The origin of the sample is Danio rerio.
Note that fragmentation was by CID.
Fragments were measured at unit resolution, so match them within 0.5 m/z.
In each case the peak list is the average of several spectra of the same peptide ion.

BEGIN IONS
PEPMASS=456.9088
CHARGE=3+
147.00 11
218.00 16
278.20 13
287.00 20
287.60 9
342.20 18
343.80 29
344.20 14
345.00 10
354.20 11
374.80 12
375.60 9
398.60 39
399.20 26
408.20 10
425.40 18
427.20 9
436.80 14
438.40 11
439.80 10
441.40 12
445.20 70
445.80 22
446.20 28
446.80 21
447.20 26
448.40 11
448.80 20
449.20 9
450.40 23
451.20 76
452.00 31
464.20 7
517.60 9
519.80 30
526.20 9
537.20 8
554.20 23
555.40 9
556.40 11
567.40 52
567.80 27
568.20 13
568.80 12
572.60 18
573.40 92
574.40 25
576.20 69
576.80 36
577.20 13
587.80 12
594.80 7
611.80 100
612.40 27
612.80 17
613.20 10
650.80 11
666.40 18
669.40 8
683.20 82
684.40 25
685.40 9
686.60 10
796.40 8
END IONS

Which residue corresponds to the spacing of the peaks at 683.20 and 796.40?
gap=113.20; residue=leucine or isoleucine (L/I); residue mass=113.08

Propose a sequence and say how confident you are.
NPAAAEELQNLAK
Assignment confidence: 0.99

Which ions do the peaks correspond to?
y1 (147.00) | y2 (218.00) | y4 (445.20) | y5 (573.40) | y6(2+) (343.80) | b4 (354.20) | b6 (554.20) | b7 (683.20) | b7(2+) (342.20) | b8 (796.40) | b8(2+) (398.60) | b10(2+) (519.80) | b11(2+) (576.20) | b12(2+) (611.80) | y4-H2O (427.20) | y6-NH3 (669.40) | b11-H2O(2+) (567.40) | y7(2+) or b5-NH3 (408.20) | parent-H2O(3+) (451.20) | y5 iso1 (574.40)

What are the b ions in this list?
b4, b6, b7, b8, b10, b11 and b12.

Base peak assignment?
Peak m/z 611.80 -> b12(2+): the first 12 residues (NPAAAEELQNLA), charge 2+.

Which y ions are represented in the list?
y1, y2, y4, y5 and y6.